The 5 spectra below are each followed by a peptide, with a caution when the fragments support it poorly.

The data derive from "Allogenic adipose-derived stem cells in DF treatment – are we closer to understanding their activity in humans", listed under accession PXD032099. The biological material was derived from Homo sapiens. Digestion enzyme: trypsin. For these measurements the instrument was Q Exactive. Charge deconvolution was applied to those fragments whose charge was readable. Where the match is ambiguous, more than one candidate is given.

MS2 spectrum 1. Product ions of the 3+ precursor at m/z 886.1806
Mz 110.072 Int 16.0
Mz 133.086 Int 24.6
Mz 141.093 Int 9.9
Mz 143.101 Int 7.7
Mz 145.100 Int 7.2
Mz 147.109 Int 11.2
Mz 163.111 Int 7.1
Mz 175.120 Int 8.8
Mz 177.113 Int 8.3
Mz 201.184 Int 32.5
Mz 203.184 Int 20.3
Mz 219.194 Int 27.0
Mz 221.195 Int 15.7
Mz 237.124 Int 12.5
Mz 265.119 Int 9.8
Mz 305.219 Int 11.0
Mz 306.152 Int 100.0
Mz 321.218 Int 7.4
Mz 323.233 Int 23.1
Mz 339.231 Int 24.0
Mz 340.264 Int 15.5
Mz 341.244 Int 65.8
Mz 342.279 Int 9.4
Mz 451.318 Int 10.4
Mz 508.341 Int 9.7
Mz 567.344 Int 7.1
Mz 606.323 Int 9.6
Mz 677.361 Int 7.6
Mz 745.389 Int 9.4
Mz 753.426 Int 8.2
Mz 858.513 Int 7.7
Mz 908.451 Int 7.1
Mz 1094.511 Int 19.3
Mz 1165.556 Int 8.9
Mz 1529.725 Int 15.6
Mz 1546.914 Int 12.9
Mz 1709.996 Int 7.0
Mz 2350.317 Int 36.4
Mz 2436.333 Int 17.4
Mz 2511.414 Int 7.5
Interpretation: [+304.2054]-QRPAEIK[+304.2054]DYSPYFK[+304.2054] picked at isotope +2
Est. probability: 45%
Explained peaks:
Mz 110.072 Int 16.0 <?>
Mz 133.086 Int 24.6 <?>
Mz 141.093 Int 9.9 <?>
Mz 143.101 Int 7.7 <?>
Mz 145.100 Int 7.2 <?>
Mz 147.109 Int 11.2 <?>
Mz 163.111 Int 7.1 <?>
Mz 175.120 Int 8.8 <?>
Mz 177.113 Int 8.3 <?>
Mz 201.184 Int 32.5 <?>
Mz 203.184 Int 20.3 <?>
Mz 219.194 Int 27.0 <?>
Mz 221.195 Int 15.7 <?>
Mz 237.124 Int 12.5 <?>
Mz 265.119 Int 9.8 <?>
Mz 305.219 Int 11.0 <?>
Mz 306.152 Int 100.0 <?>
Mz 321.218 Int 7.4 <?>
Mz 323.233 Int 23.1 <?>
Mz 339.231 Int 24.0 <?>
Mz 340.264 Int 15.5 <?>
Mz 341.244 Int 65.8 <?>
Mz 342.279 Int 9.4 <?>
Mz 451.318 Int 10.4 <y1>
Mz 508.341 Int 9.7 <?>
Mz 567.344 Int 7.1 <?>
Mz 606.323 Int 9.6 <?>
Mz 677.361 Int 7.6 <?>
Mz 745.389 Int 9.4 <?>
Mz 753.426 Int 8.2 <?>
Mz 858.513 Int 7.7 <y4>
Mz 908.451 Int 7.1 <?>
Mz 1094.511 Int 19.3 <?>
Mz 1165.556 Int 8.9 <?>
Mz 1529.725 Int 15.6 <?>
Mz 1546.914 Int 12.9 <b8>
Mz 1709.996 Int 7.0 <b9>
Mz 2350.317 Int 36.4 <?>
Mz 2436.333 Int 17.4 <?>
Mz 2511.414 Int 7.5 <?>

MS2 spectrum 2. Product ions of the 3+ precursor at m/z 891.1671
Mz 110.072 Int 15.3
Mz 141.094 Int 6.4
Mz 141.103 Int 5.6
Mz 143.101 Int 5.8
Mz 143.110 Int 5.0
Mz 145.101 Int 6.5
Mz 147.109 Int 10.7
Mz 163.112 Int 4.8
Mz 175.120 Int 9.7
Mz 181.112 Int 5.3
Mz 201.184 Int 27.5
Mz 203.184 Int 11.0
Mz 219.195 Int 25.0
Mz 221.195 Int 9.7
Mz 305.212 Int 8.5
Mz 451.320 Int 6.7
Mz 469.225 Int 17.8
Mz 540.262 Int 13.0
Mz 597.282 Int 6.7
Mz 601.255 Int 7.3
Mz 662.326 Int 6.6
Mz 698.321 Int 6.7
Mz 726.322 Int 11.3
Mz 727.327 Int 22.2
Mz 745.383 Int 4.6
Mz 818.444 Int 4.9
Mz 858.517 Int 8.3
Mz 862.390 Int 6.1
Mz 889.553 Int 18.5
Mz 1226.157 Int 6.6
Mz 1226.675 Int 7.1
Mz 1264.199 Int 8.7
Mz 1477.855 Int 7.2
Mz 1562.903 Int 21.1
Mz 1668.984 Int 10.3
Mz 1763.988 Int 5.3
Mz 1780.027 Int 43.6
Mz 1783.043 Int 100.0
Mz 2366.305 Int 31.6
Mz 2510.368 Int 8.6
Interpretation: [+304.2054]-QRPSEIK[+304.2054]DYSPYFK[+304.2054] picked at isotope +1
Est. probability: 60%
Explained peaks:
Mz 110.072 Int 15.3 <?>
Mz 141.094 Int 6.4 <?>
Mz 141.103 Int 5.6 <?>
Mz 143.101 Int 5.8 <?>
Mz 143.110 Int 5.0 <?>
Mz 145.101 Int 6.5 <?>
Mz 147.109 Int 10.7 <?>
Mz 163.112 Int 4.8 <?>
Mz 175.120 Int 9.7 <?>
Mz 181.112 Int 5.3 <?>
Mz 201.184 Int 27.5 <?>
Mz 203.184 Int 11.0 <?>
Mz 219.195 Int 25.0 <?>
Mz 221.195 Int 9.7 <?>
Mz 305.212 Int 8.5 <cleaved tag>
Mz 451.320 Int 6.7 <y1>
Mz 469.225 Int 17.8 <?>
Mz 540.262 Int 13.0 <?>
Mz 597.282 Int 6.7 <?>
Mz 601.255 Int 7.3 <?>
Mz 662.326 Int 6.6 <?>
Mz 698.321 Int 6.7 <?>
Mz 726.322 Int 11.3 <?>
Mz 727.327 Int 22.2 <?>
Mz 745.383 Int 4.6 <?>
Mz 818.444 Int 4.9 <?>
Mz 858.517 Int 8.3 <y4>
Mz 862.390 Int 6.1 <?>
Mz 889.553 Int 18.5 <?>
Mz 1226.157 Int 6.6 <?>
Mz 1226.675 Int 7.1 <?>
Mz 1264.199 Int 8.7 <?>
Mz 1477.855 Int 7.2 <?>
Mz 1562.903 Int 21.1 <b8>
Mz 1668.984 Int 10.3 <?>
Mz 1763.988 Int 5.3 <?>
Mz 1780.027 Int 43.6 <?>
Mz 1783.043 Int 100.0 <?>
Mz 2366.305 Int 31.6 <?>
Mz 2510.368 Int 8.6 <?>

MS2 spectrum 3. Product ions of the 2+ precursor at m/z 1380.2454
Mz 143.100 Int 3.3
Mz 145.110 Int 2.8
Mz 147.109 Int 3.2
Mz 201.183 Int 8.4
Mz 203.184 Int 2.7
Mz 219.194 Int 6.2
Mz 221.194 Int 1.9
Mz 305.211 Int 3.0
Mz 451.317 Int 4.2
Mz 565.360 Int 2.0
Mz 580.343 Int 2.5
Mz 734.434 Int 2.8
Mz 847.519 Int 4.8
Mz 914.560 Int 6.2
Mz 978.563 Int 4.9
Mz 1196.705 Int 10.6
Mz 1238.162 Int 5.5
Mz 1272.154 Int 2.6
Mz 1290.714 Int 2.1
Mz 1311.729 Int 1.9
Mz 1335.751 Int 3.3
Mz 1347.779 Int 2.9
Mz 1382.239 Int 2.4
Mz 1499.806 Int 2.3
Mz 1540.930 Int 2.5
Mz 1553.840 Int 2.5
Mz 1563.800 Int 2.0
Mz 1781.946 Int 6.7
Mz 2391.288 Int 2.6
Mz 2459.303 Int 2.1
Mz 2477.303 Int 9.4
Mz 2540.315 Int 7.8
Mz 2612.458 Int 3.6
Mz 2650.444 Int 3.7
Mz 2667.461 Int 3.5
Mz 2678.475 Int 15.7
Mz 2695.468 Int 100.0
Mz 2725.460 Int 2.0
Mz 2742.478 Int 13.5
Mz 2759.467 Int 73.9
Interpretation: M[+15.9949]K[+304.2054]GLIDEVNQDFTNRINK[+304.2054]
Est. probability: 90%
PTMs: oxidation on M1, an iTRAQ 8-plex tag on K2 and an iTRAQ 8-plex tag on K18 | Protein match: Fibrinogen alpha chain (FGA, P02671) | Residues: 70-87 | Order not shown by the fragments: G3-D6, E7-V8, N9-Q10, F12-I16
Explained peaks:
Mz 143.100 Int 3.3 <?>
Mz 145.110 Int 2.8 <?>
Mz 147.109 Int 3.2 <?>
Mz 201.183 Int 8.4 <?>
Mz 203.184 Int 2.7 <?>
Mz 219.194 Int 6.2 <?>
Mz 221.194 Int 1.9 <?>
Mz 305.211 Int 3.0 <cleaved tag>
Mz 451.317 Int 4.2 <y1>
Mz 565.360 Int 2.0 <y2>
Mz 580.343 Int 2.5 <b2>
Mz 734.434 Int 2.8 <?>
Mz 847.519 Int 4.8 <?>
Mz 914.560 Int 6.2 <b6-CH4SO>
Mz 978.563 Int 4.9 <b6>
Mz 1196.705 Int 10.6 <y7>
Mz 1238.162 Int 5.5 <?>
Mz 1272.154 Int 2.6 <?>
Mz 1290.714 Int 2.1 <?>
Mz 1311.729 Int 1.9 <y8>
Mz 1335.751 Int 3.3 <?>
Mz 1347.779 Int 2.9 <?>
Mz 1382.239 Int 2.4 <?>
Mz 1499.806 Int 2.3 <b11-CH4SO>
Mz 1540.930 Int 2.5 <?>
Mz 1553.840 Int 2.5 <y10>
Mz 1563.800 Int 2.0 <b11>
Mz 1781.946 Int 6.7 <y12>
Mz 2391.288 Int 2.6 <?>
Mz 2459.303 Int 2.1 <?>
Mz 2477.303 Int 9.4 <?>
Mz 2540.315 Int 7.8 <?>
Mz 2612.458 Int 3.6 <y17>
Mz 2650.444 Int 3.7 <?>
Mz 2667.461 Int 3.5 <?>
Mz 2678.475 Int 15.7 <?>
Mz 2695.468 Int 100.0 <?>
Mz 2725.460 Int 2.0 <?>
Mz 2742.478 Int 13.5 <?>
Mz 2759.467 Int 73.9 <?>

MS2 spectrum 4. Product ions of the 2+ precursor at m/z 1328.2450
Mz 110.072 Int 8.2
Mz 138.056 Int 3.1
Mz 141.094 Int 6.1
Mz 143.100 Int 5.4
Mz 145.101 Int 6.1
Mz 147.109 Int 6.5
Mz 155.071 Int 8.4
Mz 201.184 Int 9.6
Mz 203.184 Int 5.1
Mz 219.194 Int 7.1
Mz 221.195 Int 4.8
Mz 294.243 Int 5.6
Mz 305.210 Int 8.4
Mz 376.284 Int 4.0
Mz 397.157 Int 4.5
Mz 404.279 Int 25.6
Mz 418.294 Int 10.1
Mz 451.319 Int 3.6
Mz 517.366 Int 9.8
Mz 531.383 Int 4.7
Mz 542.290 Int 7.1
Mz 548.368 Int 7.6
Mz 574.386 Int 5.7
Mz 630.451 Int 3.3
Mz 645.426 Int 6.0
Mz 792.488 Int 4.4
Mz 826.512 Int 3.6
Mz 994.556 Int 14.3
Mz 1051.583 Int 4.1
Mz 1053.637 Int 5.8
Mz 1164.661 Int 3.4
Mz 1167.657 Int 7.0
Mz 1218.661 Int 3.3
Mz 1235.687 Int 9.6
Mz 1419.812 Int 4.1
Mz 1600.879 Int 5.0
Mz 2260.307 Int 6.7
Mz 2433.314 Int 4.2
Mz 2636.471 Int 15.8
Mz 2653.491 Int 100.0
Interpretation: [+304.2054]-ASMAAVLTWALALLSAFSATQAR picked at isotope +1
Est. probability: 60%
Not ruled out: [+304.2054]-LFSGLSVSSEGPSQRLGTPK[+304.2054], probability 10%
Explained peaks (best match):
Mz 110.072 Int 8.2 <?>
Mz 138.056 Int 3.1 <?>
Mz 141.094 Int 6.1 <?>
Mz 143.100 Int 5.4 <?>
Mz 145.101 Int 6.1 <?>
Mz 147.109 Int 6.5 <?>
Mz 155.071 Int 8.4 <?>
Mz 201.184 Int 9.6 <?>
Mz 203.184 Int 5.1 <?>
Mz 219.194 Int 7.1 <?>
Mz 221.195 Int 4.8 <?>
Mz 294.243 Int 5.6 <?>
Mz 305.210 Int 8.4 <cleaved tag>
Mz 376.284 Int 4.0 <?>
Mz 397.157 Int 4.5 <?>
Mz 404.279 Int 25.6 <?>
Mz 418.294 Int 10.1 <?>
Mz 451.319 Int 3.6 <?>
Mz 517.366 Int 9.8 <?>
Mz 531.383 Int 4.7 <?>
Mz 542.290 Int 7.1 <?>
Mz 548.368 Int 7.6 <?>
Mz 574.386 Int 5.7 <?>
Mz 630.451 Int 3.3 <?>
Mz 645.426 Int 6.0 <?>
Mz 792.488 Int 4.4 <?>
Mz 826.512 Int 3.6 <?>
Mz 994.556 Int 14.3 <?>
Mz 1051.583 Int 4.1 <?>
Mz 1053.637 Int 5.8 <?>
Mz 1164.661 Int 3.4 <?>
Mz 1167.657 Int 7.0 <?>
Mz 1218.661 Int 3.3 <y12-NH3>
Mz 1235.687 Int 9.6 <b9>
Mz 1419.812 Int 4.1 <b11>
Mz 1600.879 Int 5.0 <?>
Mz 2260.307 Int 6.7 <?>
Mz 2433.314 Int 4.2 <?>
Mz 2636.471 Int 15.8 <?>
Mz 2653.491 Int 100.0 <?>

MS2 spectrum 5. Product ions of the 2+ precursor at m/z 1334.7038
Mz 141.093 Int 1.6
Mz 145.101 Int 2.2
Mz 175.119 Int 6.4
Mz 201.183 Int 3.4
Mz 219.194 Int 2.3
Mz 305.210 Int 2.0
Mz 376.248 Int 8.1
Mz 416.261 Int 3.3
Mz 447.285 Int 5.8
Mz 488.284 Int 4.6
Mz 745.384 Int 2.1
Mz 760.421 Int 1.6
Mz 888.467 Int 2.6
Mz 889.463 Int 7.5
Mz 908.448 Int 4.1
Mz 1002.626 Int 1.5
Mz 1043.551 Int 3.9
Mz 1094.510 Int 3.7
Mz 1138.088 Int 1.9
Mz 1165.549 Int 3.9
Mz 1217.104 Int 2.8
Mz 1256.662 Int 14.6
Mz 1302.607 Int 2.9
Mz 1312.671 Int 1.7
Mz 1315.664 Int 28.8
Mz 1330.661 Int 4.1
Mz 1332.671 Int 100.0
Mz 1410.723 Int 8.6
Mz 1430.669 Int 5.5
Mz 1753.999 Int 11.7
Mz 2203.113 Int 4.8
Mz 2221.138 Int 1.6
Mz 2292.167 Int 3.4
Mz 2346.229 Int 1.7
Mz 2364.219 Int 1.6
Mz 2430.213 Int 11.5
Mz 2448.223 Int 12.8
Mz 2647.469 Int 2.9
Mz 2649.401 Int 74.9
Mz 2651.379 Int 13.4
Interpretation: [+304.2054]-AARTLAGGPMISIYDAETEQLR picked at isotope +1
Est. probability: 60%
Explained peaks:
Mz 141.093 Int 1.6 <?>
Mz 145.101 Int 2.2 <?>
Mz 175.119 Int 6.4 <y1>
Mz 201.183 Int 3.4 <?>
Mz 219.194 Int 2.3 <?>
Mz 305.210 Int 2.0 <cleaved tag>
Mz 376.248 Int 8.1 <b1>
Mz 416.261 Int 3.3 <y3>
Mz 447.285 Int 5.8 <b2>
Mz 488.284 Int 4.6 <?>
Mz 745.384 Int 2.1 <?>
Mz 760.421 Int 1.6 <?>
Mz 888.467 Int 2.6 <?>
Mz 889.463 Int 7.5 <?>
Mz 908.448 Int 4.1 <?>
Mz 1002.626 Int 1.5 <?>
Mz 1043.551 Int 3.9 <?>
Mz 1094.510 Int 3.7 <?>
Mz 1138.088 Int 1.9 <y21-NH3^2>
Mz 1165.549 Int 3.9 <?>
Mz 1217.104 Int 2.8 <?>
Mz 1256.662 Int 14.6 <?>
Mz 1302.607 Int 2.9 <?>
Mz 1312.671 Int 1.7 <?>
Mz 1315.664 Int 28.8 <?>
Mz 1330.661 Int 4.1 <?>
Mz 1332.671 Int 100.0 <?>
Mz 1410.723 Int 8.6 <?>
Mz 1430.669 Int 5.5 <?>
Mz 1753.999 Int 11.7 <?>
Mz 2203.113 Int 4.8 <y20-H2O>
Mz 2221.138 Int 1.6 <y20>
Mz 2292.167 Int 3.4 <y21>
Mz 2346.229 Int 1.7 <?>
Mz 2364.219 Int 1.6 <?>
Mz 2430.213 Int 11.5 <?>
Mz 2448.223 Int 12.8 <?>
Mz 2647.469 Int 2.9 <?>
Mz 2649.401 Int 74.9 <?>
Mz 2651.379 Int 13.4 <?>